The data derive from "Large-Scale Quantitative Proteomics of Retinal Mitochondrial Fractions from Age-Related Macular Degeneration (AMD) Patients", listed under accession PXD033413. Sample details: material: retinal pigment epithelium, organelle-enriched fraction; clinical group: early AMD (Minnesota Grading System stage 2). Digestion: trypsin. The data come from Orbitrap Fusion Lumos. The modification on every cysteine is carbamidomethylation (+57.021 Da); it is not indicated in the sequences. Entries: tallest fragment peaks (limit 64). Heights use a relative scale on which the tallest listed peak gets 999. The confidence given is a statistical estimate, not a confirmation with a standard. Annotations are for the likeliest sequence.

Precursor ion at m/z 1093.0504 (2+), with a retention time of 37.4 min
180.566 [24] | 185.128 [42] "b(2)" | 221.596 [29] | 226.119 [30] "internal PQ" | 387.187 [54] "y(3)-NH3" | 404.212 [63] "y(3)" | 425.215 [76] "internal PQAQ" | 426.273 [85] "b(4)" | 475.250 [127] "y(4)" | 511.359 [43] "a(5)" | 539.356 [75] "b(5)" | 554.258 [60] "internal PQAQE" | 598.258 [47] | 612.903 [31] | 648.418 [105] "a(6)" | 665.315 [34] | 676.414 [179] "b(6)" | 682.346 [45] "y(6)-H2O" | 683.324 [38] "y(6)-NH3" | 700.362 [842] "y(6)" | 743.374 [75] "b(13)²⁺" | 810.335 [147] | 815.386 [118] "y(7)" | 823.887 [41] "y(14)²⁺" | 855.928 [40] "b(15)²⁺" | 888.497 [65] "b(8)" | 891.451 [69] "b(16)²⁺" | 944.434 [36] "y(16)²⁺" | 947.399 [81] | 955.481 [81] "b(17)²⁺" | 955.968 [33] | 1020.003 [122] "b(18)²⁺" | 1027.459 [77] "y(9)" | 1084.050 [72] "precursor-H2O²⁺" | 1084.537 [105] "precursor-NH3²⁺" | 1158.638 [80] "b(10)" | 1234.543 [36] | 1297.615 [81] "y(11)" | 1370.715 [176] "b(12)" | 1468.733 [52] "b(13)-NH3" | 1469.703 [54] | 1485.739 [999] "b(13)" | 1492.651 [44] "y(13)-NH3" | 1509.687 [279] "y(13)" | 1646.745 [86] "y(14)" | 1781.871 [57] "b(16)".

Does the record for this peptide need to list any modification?
No, none to report.

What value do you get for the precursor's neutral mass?
The expression (m/z − 1.00728) × 2 evaluates to 2184.086 Da.

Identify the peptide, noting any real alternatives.
  LALQLHPDRNPDDPQAQEK (confident)

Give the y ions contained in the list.
y3, y4, y6, y7, y9, y11, y13, y14 and y16.